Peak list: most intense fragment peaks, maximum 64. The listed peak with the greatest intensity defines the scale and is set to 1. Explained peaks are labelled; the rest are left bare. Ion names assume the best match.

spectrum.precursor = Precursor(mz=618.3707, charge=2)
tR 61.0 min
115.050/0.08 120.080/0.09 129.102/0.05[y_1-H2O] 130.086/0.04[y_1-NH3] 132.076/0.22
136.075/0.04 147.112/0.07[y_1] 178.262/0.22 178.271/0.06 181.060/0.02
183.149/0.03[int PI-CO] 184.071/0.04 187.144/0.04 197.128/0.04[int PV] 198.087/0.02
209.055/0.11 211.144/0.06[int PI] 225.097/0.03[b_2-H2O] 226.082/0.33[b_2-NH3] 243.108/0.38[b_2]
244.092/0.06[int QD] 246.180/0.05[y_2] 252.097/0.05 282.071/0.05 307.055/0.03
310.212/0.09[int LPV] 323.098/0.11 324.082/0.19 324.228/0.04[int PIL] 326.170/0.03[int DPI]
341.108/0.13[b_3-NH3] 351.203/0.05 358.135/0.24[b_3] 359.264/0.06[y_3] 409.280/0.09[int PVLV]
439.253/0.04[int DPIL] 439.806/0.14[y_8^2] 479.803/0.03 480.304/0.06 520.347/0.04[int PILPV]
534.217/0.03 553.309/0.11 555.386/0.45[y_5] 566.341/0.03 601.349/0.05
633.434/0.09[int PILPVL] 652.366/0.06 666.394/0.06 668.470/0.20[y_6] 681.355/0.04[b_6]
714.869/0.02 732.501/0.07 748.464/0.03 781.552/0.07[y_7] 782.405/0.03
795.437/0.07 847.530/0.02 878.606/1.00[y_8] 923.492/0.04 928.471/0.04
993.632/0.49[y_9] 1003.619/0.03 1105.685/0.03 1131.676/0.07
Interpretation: NQDPILPVLVK
Assignment confidence: confident, 99%
Mods: none
Monoisotopic mass: 1234.7285 Da
Backbone bonds with an ion: 8 of 10
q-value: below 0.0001
From protein: Microtubule associated protein 6 (MAP6, A0A8I5NZJ8)
Observed mass: 1234.727 Da
Probably co-isolated: VRPAELEQFESTIGFK, 3+, precursor 617.66. Ions: y_3 351.203, b_5 553.309, y_6 652.366, b_6 666.394, b_7 795.437, b_8 923.492, y_8 928.471

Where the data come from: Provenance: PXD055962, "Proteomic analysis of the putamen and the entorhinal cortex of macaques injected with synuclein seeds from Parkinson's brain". enzyme=trypsin. Data were collected with HCD fragmentation on Orbitrap Fusion Lumos.